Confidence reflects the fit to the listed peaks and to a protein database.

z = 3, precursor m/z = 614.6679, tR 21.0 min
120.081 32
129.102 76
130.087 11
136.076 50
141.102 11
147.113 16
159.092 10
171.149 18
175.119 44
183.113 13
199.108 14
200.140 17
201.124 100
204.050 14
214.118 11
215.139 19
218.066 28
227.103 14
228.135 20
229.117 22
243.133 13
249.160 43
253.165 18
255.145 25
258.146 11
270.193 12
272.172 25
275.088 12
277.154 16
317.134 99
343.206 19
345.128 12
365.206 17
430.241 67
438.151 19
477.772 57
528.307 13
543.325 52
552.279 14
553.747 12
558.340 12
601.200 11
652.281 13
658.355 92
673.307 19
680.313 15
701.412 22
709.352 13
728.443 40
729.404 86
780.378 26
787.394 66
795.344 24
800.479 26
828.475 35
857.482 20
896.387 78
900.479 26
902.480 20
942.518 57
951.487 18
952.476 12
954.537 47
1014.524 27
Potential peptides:
1. LRPSFGAVNLEDISAPR, 0.99
Mods: none
Theoretical neutral mass: 1840.9795 Da
Precursor error: +1.3 ppm
Cleavages seen: 10 of 16
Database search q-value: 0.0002
Observed mass: 1840.982 Da
Residues whose order the peaks leave open: L1-R2, P3-A7, E11-D12
Ions assigned: b7 at 729.404; y4 at 430.241; y7 at 787.394; b9 at 942.518; y5 at 543.325; y1 at 175.119; b8 at 828.475; Imm-F at 120.081; y9 at 1014.524; y8 at 900.479; a8 at 800.479; y2 at 272.172; y2-NH3 at 255.145; a7 at 701.412; GAV internal at 228.135; y3 at 343.206; b2-NH3 at 253.165; b7++ at 365.206; b10++ at 528.307; b2 at 270.193

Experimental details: Enzyme: trypsin. Which instrument and fragmentation? Q Exactive HF and HCD.